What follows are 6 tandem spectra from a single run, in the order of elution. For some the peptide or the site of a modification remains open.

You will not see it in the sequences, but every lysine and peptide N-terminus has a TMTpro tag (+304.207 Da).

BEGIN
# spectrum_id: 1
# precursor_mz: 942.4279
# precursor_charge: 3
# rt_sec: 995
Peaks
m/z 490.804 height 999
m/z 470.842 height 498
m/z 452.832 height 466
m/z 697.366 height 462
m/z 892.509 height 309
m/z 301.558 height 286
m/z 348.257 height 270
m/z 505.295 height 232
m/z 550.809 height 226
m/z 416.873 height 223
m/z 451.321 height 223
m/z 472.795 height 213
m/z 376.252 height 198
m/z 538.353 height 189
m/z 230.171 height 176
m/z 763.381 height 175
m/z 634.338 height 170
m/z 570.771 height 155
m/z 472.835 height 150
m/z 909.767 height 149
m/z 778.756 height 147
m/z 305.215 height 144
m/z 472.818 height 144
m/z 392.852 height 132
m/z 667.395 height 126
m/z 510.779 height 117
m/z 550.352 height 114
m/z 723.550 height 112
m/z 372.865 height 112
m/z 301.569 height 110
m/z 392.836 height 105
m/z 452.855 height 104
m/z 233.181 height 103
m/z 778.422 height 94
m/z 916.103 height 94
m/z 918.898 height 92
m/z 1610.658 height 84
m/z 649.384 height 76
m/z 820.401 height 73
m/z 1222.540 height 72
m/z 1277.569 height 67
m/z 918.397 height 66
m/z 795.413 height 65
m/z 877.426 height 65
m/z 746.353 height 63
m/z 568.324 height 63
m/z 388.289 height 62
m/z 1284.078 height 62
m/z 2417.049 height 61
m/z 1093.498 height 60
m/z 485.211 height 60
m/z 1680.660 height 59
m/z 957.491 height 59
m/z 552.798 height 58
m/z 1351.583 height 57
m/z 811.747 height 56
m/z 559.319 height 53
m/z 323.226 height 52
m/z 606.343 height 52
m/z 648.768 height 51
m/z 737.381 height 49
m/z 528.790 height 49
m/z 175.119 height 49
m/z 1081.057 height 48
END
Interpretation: AEEEGGSEEEGSDRS(+79.97)PQESK
Confidence: fairly high
Residues the ladder does not order: S7-E8, G11-D13, R14-S15, P16-Q17
Marked peaks: 892.509: y5 | 348.257: a1 | 505.295: b2 | 451.321: y1 | 376.252: b1 | 538.353: y2 | 763.381: b4 | 634.338: b3 | 909.767: p-H3PO4+++ | 305.215: cleaved tag | 667.395: y3 | 778.422: y4-NH3 | 918.898: b15-H3PO4++ 13C | 1610.658: b13 | 649.384: y3-H2O | 820.401: b5 | 1222.540: b9 | 918.397: b15-H3PO4++ | 877.426: b6 | 1093.498: b8 | 1351.583: b10 | 559.319: y7-H3PO4++ | 606.343: a3

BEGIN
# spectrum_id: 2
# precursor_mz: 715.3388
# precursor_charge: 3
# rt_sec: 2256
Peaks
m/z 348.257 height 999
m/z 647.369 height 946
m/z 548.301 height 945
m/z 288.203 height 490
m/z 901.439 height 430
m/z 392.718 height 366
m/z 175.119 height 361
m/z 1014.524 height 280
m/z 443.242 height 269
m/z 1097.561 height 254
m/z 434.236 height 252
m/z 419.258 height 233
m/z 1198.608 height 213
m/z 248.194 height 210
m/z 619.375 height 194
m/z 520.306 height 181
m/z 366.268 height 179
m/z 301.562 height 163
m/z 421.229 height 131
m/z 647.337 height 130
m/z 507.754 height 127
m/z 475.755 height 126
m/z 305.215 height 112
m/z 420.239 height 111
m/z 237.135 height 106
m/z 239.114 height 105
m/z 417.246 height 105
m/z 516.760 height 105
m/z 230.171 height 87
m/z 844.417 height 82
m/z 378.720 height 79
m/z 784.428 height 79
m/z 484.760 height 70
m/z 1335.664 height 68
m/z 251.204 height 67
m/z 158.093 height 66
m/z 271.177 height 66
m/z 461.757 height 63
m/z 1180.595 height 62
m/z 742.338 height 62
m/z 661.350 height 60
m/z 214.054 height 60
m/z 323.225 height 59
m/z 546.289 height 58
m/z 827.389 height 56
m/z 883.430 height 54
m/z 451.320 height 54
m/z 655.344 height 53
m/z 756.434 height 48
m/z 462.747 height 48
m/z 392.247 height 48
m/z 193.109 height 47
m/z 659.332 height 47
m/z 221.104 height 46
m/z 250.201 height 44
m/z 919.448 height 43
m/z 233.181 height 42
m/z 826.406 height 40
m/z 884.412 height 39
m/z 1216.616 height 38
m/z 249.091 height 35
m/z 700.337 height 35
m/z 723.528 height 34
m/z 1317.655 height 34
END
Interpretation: NEVHTM(+15.99)LGQS(+79.97)TEEIR
Confidence: high
Residues the ladder does not order: L7-S10
Marked peaks: 647.369: b3 | 548.301: b2 | 288.203: y2 | 901.439: y8-H3PO4 | 392.718: b4++ | 175.119: y1 | 1014.524: y9-H3PO4 | 443.242: b5++ | 434.236: b5-H2O++ | 419.258: b1 | 619.375: a3 | 520.306: a2 | 647.337: y5 | 507.754: b6-H2O++ | 305.215: cleaved tag | 237.135: int. VH | 239.114: int. HT | 417.246: y3 | 516.760: b6++ | 844.417: y7-H3PO4 | 784.428: b4 | 158.093: y1-NH3 | 271.177: y2-NH3 | 546.289: y4 | 756.434: a4 | 221.104: int. HT-H2O | 249.091: int. TM(+15.99) | 700.337: y12-H3PO4++

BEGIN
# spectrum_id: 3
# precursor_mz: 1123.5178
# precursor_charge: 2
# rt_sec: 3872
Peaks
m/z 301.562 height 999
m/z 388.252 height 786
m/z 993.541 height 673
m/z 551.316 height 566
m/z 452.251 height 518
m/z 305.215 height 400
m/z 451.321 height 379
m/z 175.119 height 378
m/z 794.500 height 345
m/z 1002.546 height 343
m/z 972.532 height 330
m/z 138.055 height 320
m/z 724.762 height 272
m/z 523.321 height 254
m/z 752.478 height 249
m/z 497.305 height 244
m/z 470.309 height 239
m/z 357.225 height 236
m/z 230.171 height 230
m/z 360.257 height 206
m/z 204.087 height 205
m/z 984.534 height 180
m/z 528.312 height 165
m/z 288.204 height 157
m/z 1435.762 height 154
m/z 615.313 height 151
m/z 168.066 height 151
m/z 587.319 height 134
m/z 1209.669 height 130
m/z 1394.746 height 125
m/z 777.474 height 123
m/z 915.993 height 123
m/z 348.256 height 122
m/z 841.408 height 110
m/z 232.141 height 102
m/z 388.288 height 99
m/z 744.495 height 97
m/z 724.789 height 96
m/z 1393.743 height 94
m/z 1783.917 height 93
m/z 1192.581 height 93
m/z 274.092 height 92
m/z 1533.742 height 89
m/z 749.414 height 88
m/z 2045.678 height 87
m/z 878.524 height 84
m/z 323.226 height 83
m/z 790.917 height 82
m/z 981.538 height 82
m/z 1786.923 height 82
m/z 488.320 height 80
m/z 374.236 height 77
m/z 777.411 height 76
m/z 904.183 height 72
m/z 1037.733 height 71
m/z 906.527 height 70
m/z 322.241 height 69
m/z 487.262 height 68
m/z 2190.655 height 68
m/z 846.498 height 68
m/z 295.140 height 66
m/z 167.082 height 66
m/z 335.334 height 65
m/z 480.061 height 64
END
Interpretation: M(+15.99)YPESTTGS(+79.97)PARLS(+79.97)LR
Confidence: low
Lower-ranked matches: M(+15.99)YPES(+79.97)TTGSPARLS(+79.97)LR (very low); M(+15.99)YPEST(+79.97)TGSPARLS(+79.97)LR (very low); M(+15.99)YPESTT(+79.97)GSPARLS(+79.97)LR (very low)
The peaks do not settle the modification site.
Marked peaks for the leading candidate: 551.316: b2-CH4SO | 452.251: b1 | 305.215: cleaved tag | 175.119: y1 | 794.500: y7-H3PO4 | 470.309: y4-H3PO4 | 357.225: y3-H3PO4 | 288.204: y2 | 615.313: b2 | 587.319: a2 | 841.408: b4 | 1533.742: y14-H3PO4 | 777.411: y6-H2O

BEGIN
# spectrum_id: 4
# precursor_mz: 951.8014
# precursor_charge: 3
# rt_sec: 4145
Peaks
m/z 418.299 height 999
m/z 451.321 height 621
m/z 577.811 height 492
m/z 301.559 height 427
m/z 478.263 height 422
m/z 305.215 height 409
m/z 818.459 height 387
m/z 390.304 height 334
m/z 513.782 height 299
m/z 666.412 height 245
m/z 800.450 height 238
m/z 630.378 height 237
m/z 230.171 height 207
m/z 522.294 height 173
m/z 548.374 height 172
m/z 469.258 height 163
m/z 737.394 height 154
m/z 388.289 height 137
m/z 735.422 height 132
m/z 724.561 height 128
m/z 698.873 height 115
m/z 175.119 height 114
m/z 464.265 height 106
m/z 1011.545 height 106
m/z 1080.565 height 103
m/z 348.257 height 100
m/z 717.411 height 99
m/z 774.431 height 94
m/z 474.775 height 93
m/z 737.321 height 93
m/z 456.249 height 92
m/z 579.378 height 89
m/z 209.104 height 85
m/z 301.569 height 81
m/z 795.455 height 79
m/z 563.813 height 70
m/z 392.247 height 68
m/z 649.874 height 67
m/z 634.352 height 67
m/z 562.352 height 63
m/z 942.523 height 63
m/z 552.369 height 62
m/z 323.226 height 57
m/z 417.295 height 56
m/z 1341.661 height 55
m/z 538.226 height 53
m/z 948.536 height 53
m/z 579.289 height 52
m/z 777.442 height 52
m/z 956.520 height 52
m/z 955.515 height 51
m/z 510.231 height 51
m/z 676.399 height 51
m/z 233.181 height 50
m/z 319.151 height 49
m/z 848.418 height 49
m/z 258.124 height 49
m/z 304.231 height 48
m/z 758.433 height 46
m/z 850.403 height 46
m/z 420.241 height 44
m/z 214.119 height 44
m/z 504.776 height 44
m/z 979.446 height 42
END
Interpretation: IPDSTHAQLESSSSS(+79.97)FESQK
Confidence: low
Lower-ranked matches: IPDSTHAQLESSSS(+79.97)SFESQK (very low); IPDSTHAQLESSS(+79.97)SSFESQK (very low); IPDSTHAQLES(+79.97)SSSSFESQK (very low)
The peaks do not settle the modification site.
Marked peaks for the leading candidate: 418.299: b1 | 451.321: y1 | 577.811: b8++ | 478.263: b6++ | 305.215: cleaved tag | 818.459: b5 | 390.304: a1 | 513.782: b7++ | 666.412: y3 | 800.450: b5-H2O | 630.378: b3 | 469.258: b6-H2O++ | 698.873: b10++ | 1011.545: y6-H3PO4 | 717.411: b4 | 579.378: y2 | 209.104: int. HA | 795.455: y4 | 634.352: b9++ | 562.352: y2-NH3 | 942.523: y5 | 538.226: int. PDSTH | 777.442: y4-H2O | 956.520: b6 13C | 955.515: b6 | 504.776: b7-H2O++

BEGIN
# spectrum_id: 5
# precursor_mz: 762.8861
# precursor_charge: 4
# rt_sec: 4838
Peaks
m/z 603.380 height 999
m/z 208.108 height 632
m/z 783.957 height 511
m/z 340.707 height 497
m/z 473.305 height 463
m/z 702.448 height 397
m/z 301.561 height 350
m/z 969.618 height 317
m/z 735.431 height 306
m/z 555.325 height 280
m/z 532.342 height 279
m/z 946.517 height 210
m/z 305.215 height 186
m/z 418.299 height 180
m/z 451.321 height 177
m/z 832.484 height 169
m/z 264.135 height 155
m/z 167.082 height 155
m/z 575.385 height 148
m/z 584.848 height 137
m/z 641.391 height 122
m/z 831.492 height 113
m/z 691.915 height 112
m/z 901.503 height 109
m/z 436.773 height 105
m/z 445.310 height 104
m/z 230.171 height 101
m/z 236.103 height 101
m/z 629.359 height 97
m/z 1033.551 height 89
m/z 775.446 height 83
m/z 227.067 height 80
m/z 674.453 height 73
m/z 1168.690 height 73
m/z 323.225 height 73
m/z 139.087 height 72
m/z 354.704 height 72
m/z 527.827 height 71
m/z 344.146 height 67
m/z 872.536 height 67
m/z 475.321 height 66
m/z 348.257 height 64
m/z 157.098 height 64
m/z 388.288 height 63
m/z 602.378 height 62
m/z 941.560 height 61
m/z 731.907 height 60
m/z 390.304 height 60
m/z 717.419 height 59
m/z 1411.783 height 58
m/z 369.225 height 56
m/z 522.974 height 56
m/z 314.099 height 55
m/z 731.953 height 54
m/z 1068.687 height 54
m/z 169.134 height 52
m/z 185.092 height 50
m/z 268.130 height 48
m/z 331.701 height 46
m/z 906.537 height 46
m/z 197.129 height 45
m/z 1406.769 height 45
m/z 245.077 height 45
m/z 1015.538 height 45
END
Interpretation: LGGAVEDSSS(+79.97)PPSTLNLS(+79.97)GAHRK
Confidence: fairly high
Lower-ranked matches: LGGAVEDSS(+79.97)SPPSTLNLS(+79.97)GAHRK (very low)
The peaks do not settle the modification site.
Residues the ladder does not order: S9-S18, G19-R22
Marked peaks for the leading candidate: 603.380: b4 | 783.957: y12-H3PO4++ | 702.448: b5 | 735.431: y11-H3PO4++ | 532.342: b3 | 946.517: b7 | 305.215: cleaved tag | 418.299: b1 | 451.321: y1 | 832.484: y13-H3PO4++ | 167.082: int. PS-H2O | 575.385: a4 | 584.848: y8-H3PO4++ | 641.391: y9-H3PO4++ | 831.492: b6 | 691.915: y10-H3PO4++ | 436.773: y5++ | 1033.551: b8 | 227.067: int. ED-H2O | 674.453: a5 | 1168.690: y8-H3PO4 | 527.827: y7-H3PO4++ | 344.146: int. VED | 872.536: y5 | 475.321: b2 | 157.098: int. PS-CO | 941.560: y6-H3PO4 | 390.304: a1 | 185.092: int. PS | 245.077: int. ED | 1015.538: b8-H2O

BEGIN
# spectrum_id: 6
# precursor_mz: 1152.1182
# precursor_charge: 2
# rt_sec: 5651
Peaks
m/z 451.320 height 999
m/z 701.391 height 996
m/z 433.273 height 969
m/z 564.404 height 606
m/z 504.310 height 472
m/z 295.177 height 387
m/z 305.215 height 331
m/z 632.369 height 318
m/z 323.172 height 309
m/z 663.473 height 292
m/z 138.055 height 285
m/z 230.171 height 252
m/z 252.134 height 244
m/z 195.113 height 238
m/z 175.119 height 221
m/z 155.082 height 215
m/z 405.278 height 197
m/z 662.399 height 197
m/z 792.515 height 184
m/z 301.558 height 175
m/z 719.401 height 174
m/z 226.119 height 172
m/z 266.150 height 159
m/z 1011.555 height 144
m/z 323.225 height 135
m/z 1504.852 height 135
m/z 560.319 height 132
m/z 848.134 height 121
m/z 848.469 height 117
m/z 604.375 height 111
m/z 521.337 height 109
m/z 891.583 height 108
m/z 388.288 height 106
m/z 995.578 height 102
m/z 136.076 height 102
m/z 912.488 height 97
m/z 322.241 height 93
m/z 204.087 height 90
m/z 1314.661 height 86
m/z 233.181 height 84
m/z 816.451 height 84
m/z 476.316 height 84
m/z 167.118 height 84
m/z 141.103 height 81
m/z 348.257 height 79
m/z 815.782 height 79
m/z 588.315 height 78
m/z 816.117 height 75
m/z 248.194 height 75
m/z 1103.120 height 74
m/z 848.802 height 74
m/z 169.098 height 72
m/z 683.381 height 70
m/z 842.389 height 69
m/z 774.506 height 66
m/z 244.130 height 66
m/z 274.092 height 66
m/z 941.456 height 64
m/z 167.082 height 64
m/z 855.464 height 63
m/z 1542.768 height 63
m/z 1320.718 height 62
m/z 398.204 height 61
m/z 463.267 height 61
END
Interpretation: QAQS(+79.97)PGGVSSEVEVLK
Confidence: high
Residues the ladder does not order: P5-E11
Marked peaks: 451.320: y1 | 701.391: b4-H3PO4 | 433.273: b1 | 564.404: y2 | 504.310: b2 | 305.215: cleaved tag | 632.369: b3 | 663.473: y3 | 155.082: int. PG | 405.278: a1 | 792.515: y4 | 226.119: int. GVS-H2O | 1011.555: b8-H3PO4 | 1504.852: y12 | 604.375: a3 | 891.583: y5 | 912.488: b7-H3PO4 | 1314.661: b11-H3PO4 | 476.316: a2 | 1103.120: p-H3PO4++ | 774.506: y4-H2O | 244.130: int. GVS | 855.464: b6-H3PO4 | 1542.768: b13-H3PO4 | 398.204: int. PGGVS

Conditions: The biological material was derived from Mus musculus. Brain proteome and phosphoproteome of APP knock-in (NL-G-F) mice were profiled with TMT labelling and compared with wild type controls to understand molecular changes in amyloid pathology. Conditions of this sample: material: brain. The protease here was trypsin. Instrument: Q Exactive HF, HCD.